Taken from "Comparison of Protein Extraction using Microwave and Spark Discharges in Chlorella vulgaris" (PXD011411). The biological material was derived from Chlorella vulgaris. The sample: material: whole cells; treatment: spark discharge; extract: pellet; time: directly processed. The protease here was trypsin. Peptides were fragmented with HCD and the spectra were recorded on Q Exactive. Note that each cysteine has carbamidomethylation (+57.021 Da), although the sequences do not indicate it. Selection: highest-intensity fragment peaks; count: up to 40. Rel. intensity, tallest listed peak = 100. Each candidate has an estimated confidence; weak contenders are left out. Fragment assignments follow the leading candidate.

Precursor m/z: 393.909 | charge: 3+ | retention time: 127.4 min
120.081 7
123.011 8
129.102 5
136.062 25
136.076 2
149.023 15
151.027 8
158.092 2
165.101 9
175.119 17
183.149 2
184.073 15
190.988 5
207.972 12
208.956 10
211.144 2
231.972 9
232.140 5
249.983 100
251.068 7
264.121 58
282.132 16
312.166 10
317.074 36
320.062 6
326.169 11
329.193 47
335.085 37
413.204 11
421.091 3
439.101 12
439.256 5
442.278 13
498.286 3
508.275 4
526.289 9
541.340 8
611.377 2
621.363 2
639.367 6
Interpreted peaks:
* 175.119 = y1 +R
* 232.140 = y2 +G
* 329.193 = y3 +P
* 165.101 = y3^2
* 442.278 = y4 +L
* 541.340 = y5 +V
* 413.204 = b4
* 526.289 = b5 +L
* 639.367 = b6 +L
* 158.092 = y1-NH3
* 312.166 = y3-NH3
* 508.275 = b5-H2O
* 621.363 = b6-H2O
* 611.377 = a6
* 326.169 = int PLD
* 439.256 = int PLDL
Hits: {"SPLDLLVLPGR": 0.99}
Chemical formula: C54H94N14O15 | Matched intensity: 29% | Cleavages seen: 7 of 10 | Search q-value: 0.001 | Protein: Uncharacterized protein (D9Q98_010144, A0A9D4YWD8) | Residues: 54-64 | Protein's organism: Chlorella vulgaris | Order taken from the database: S1-D4